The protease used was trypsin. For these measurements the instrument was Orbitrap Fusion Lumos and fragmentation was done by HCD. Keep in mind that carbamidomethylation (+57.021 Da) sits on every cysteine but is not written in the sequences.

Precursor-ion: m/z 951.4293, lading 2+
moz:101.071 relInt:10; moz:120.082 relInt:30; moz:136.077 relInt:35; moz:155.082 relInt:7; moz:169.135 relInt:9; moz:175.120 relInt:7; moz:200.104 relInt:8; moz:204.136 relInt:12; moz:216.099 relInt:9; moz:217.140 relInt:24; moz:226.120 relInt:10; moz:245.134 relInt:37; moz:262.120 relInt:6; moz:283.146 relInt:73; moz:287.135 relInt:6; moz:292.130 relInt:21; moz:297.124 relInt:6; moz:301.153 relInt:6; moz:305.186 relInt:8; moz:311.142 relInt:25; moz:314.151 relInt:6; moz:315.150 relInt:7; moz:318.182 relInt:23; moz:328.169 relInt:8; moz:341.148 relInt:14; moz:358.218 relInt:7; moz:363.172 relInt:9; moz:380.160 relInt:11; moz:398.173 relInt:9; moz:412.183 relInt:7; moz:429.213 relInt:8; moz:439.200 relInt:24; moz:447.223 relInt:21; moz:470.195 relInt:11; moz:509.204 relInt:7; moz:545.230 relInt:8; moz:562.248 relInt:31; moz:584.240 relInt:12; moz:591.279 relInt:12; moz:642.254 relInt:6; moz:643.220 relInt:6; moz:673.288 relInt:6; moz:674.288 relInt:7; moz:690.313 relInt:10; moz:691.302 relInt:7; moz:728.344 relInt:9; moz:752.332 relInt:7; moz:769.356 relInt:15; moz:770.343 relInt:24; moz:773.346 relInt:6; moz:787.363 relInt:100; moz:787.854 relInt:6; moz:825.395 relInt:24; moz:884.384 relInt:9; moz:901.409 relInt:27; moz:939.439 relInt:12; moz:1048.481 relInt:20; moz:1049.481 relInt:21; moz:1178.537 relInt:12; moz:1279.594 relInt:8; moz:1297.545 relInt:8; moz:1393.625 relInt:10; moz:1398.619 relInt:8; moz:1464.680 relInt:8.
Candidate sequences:
#1 FYQANTEFNPQDENGK, probability 99%
Molecular formula: C83H116N22O30
Order not shown by the fragments: F1-Y2, A4-E7, G15-K16
Marked peaks: 101.071 is imm(Q), 120.082 is imm(F), 136.077 is imm(Y), 200.104 is internal-QA, 204.136 is y2, 216.099 is internal-NT, 226.120 is internal-PQ, 262.120 is internal-FN, 283.146 is a2, 287.135 is internal-ANT, 292.130 is internal-YQ, 301.153 is y3-NH3, 311.142 is b2, 318.182 is y3, 341.148 is internal-PQD, 363.172 is internal-YQA, 429.213 is y4-H2O, 439.200 is b3, 447.223 is y4, 470.195 is internal-PQDE, 545.230 is y5-NH3, 562.248 is y5, 584.240 is internal-PQDEN, 673.288 is y6-NH3, 690.313 is y6, 769.356 is y7-H2O, 770.343 is y7-NH3, 787.363 is y7, 787.854 is y14-NH3 2+, 884.384 is y8-NH3, 901.409 is y8, 1048.481 is y9, 1049.481 is y9 isotope